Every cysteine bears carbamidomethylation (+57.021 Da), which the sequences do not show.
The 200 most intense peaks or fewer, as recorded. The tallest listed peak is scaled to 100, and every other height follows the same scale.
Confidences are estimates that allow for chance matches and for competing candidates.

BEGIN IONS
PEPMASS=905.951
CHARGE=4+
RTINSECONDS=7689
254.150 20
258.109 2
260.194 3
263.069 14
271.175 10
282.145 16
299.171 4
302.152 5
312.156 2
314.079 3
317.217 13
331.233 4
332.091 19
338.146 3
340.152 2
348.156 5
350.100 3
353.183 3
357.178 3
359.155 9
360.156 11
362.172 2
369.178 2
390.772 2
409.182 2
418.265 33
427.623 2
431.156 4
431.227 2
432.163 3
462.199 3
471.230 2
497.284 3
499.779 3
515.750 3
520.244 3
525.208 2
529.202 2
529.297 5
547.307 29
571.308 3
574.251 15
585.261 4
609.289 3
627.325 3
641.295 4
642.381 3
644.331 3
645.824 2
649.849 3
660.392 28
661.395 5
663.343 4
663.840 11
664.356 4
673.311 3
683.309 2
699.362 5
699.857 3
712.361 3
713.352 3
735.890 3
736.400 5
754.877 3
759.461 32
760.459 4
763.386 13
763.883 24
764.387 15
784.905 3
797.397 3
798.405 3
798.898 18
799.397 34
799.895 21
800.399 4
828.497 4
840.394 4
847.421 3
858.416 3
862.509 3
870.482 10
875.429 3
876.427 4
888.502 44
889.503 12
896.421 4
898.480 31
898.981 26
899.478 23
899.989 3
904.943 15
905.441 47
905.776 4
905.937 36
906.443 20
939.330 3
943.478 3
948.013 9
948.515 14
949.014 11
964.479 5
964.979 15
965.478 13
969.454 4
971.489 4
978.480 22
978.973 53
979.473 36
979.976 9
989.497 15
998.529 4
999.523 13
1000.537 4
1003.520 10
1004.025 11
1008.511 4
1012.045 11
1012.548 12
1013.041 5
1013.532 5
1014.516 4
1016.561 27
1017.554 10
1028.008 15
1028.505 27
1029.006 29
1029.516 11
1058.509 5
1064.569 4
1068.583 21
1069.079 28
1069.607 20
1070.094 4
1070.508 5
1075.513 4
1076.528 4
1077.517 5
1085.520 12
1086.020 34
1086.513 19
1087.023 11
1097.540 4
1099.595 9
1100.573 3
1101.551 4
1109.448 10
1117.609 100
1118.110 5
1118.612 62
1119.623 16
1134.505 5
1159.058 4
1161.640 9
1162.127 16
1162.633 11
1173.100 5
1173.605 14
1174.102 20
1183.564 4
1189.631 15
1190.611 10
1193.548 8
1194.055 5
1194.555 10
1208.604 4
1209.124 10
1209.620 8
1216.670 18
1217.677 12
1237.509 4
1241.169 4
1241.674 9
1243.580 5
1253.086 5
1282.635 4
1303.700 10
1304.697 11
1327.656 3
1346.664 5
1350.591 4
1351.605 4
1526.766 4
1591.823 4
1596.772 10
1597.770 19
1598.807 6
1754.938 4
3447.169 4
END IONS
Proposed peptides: {"GPVN[Deamidated]TDKYLSIHAEAPDFVDM[Oxidation]SVTQEVLETGIK": "very likely"}
Modified residues: deamidation on N4 and oxidation on M21
Formula: C159H250N38O56S
Calculated monoisotopic mass: 3619.7604 Da
Matched intensity: 53%
Backbone bonds with an ion: 24 of 32
Source protein: ATP synthase subunit beta (Q6PTH6)
Neutral mass: 3619.775 Da
Order not shown by the fragments: G1-V3, T5-D6, Y8-L9, I11-H12, P16-F18, I32-K33
What each peak is: 1117.61 [y10], 1118.61 [y10 13C], 978.97 [b18^2], 888.50 [y8], 979.47 [b18^2 13C], 799.40 [b15^2], 1086.02 [b20^2], 418.27 [y4], 759.46 [y7], 547.31 [y5], 1029.01 [b19^2 13C], 660.39 [y6], 1028.51 [b19^2], 1016.56 [y9], 763.88 [b14^2], 799.90 [b15^2 13C], 254.15 [b3], 1086.51 [b20^2 13C], 1597.77 [b15], 332.09 [internal DM[Oxidation]S-H2O], 1216.67 [y11], 1119.62 [y10 13C2], 764.39 [b14^2 13C], 574.25 [internal PDFVD], 989.50 [b9], 263.07 [internal DM[Oxidation]], 999.52 [y9-NH3], 317.22 [y3], 889.50 [y8 13C], 1217.68 [y11 13C], 1029.52 [b19^2 13C2], 1304.70 [y12 13C], 1087.02 [b20^2 13C2], 663.84 [b12^2], 360.16 [internal PDF], 1303.70 [y12], 1194.56 [b22-NH3^2], 870.48 [y8-H2O], 359.16 [internal TQE], 1099.60 [y10-H2O], 979.98 [b18^2 13C2], 699.36 [b13^2], 661.40 [y6 13C], 529.30 [y5-H2O], 1058.51 [b10-H2O], 1077.52 [b20-NH3^2], 1243.58 [b23-H2O^2], 971.49 [b9-H2O], 896.42 [b17-H2O^2], 1526.77 [b14], 1076.53 [b10], 800.40 [b15^2 13C2], 760.46 [y7 13C], 585.26 [b6], 1100.57 [y10-NH3], 754.88 [b14-H2O^2], 350.10 [internal DM[Oxidation]S], 499.78 [y9-H2O^2], 713.35 [b7], 260.19 [y2], 338.15 [internal HAE], 357.18 [b7^2], 642.38 [y6-H2O], 369.18 [b4], 409.18 [internal HAEA], 362.17 [internal DFV], 312.16 [internal PVN[Deamidated]], 258.11 [internal QE]

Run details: The sample derives from Mytilus edulis. Experimental condition: material: digestive gland mitochondria; extract: phosphoprotein enrichment; treatment: hypoxia-reoxygenation (10 min anoxia, 15 min reoxygenation). Cleavage enzyme: trypsin. Tandem mass spectra were obtained on Q Exactive.